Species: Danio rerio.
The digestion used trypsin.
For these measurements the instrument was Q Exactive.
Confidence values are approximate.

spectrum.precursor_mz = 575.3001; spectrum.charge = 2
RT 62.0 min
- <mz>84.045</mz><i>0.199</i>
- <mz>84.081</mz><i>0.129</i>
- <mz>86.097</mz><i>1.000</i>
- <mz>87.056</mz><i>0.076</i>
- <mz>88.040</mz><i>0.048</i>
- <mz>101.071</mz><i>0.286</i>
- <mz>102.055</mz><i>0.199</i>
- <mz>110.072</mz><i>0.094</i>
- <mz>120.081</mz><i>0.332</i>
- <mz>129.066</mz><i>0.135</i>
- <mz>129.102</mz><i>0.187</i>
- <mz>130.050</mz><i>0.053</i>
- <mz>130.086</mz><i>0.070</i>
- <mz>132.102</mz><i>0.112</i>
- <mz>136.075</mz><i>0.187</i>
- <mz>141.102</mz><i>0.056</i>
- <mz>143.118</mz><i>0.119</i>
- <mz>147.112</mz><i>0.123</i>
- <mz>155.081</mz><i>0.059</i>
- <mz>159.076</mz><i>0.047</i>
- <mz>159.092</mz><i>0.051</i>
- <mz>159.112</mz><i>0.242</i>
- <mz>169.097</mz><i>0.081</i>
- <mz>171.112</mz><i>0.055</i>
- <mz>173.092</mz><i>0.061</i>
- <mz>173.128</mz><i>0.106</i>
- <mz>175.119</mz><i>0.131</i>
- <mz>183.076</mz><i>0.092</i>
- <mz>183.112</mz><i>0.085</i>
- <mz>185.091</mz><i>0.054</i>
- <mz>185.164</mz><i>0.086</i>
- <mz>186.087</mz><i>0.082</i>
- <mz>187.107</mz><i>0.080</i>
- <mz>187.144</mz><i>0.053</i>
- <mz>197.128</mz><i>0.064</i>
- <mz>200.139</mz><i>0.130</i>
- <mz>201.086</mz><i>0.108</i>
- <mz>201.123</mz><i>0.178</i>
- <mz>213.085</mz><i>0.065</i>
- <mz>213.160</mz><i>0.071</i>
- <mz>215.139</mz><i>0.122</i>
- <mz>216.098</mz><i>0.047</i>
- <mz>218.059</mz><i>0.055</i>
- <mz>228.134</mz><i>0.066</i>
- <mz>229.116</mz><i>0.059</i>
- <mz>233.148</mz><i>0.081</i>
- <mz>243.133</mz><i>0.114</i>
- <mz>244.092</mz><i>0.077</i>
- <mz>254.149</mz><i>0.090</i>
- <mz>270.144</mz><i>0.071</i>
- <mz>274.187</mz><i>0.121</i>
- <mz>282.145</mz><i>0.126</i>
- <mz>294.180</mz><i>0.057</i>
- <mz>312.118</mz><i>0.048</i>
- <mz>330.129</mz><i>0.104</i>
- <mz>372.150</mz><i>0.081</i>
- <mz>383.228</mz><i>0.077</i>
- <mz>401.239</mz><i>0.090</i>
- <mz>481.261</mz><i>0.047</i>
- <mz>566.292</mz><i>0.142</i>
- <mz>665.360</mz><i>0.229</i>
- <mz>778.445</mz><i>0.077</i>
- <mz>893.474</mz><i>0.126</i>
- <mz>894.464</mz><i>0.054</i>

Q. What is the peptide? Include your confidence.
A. AGQDIVYEVR
Confidence: 99%
Alternatives: none in contention

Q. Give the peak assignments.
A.
mz,ion
84.05,E-H2O immonium
86.10,L/I immonium
88.04,D immonium
101.07,a2
102.06,E immonium
129.07,b2
136.08,Y immonium
175.12,y1
274.19,y2
372.15,b4
566.29,y4
665.36,y5
778.45,y6
893.47,y7

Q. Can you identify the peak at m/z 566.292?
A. That peak, m/z 566.292, is y4: the last 4 residues (YEVR), charge 1+.

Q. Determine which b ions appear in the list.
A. b2 and b4.

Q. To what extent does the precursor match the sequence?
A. The calculated m/z comes out at 575.2986, for an error of +2.7 ppm.